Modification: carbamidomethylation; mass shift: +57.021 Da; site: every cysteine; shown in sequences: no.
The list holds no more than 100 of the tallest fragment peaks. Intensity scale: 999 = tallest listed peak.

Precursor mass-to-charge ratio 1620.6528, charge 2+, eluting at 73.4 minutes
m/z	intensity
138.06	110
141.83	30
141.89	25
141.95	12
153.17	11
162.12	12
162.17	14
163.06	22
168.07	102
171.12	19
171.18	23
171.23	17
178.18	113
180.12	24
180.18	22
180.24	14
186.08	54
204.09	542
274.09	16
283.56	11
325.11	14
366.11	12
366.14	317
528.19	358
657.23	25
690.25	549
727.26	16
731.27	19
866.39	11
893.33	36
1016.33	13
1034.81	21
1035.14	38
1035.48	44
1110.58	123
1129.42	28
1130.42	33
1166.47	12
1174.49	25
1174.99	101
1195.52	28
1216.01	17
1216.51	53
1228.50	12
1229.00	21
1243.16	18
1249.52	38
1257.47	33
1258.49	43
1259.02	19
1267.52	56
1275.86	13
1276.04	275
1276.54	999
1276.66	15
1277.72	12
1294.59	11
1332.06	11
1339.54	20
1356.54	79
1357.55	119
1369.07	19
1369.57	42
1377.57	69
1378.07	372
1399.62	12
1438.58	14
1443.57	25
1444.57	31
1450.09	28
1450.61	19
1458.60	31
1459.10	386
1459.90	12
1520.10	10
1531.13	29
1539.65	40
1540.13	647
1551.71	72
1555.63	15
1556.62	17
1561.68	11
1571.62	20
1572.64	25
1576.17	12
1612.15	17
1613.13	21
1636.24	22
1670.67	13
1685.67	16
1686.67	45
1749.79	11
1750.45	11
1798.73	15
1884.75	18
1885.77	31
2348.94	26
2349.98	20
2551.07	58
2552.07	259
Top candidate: DEGDYFCELQVSGANPMSSN[Glycan:HexNAc2Hex3]K
Assignment confidence: 90%
Molecular formula: C131H202N28O63S2; Monoisotopic mass: 3239.2905 Da; Intensity explained: 32%; Backbone bonds with an ion: 8 of 20; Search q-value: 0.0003; Taxon: Mus musculus; Precursor neutral mass: 3239.291 Da; Order taken from the database: D1-F6, C7-E8, G13-A14, P16-K21
Peak labels: 204.09 [HexNAc], 528.19 [Hex2HexNAc], 366.14 [HexHexNAc], 1276.04 [Y1²⁺], 1357.55 [b11 iso1], 138.06 [HexNAc fragment], 168.07 [HexNAc-2H2O], 1356.54 [b11], 1377.57 [Y2²⁺], 2551.07 [Y1], 186.08 [HexNAc-H2O], 1257.47 [b10], 1130.42 [b9 iso1], 1444.57 [b12 iso1], 1458.60 [Y3²⁺], 1129.42 [b9], 1174.49 [Y0²⁺], 1572.64 [b14 iso1], 1443.57 [b12], 1571.62 [b14], 1685.67 [b15], 727.26 [b6], 1016.33 [b8]

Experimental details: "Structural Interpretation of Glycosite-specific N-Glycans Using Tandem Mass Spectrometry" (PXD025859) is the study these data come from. The sample: organism: Mus musculus; material: brain; treatment: hexosaminidase. Enzymatic digestion was performed using trypsin. Instrument and fragmentation method: Orbitrap Fusion Lumos, HCD.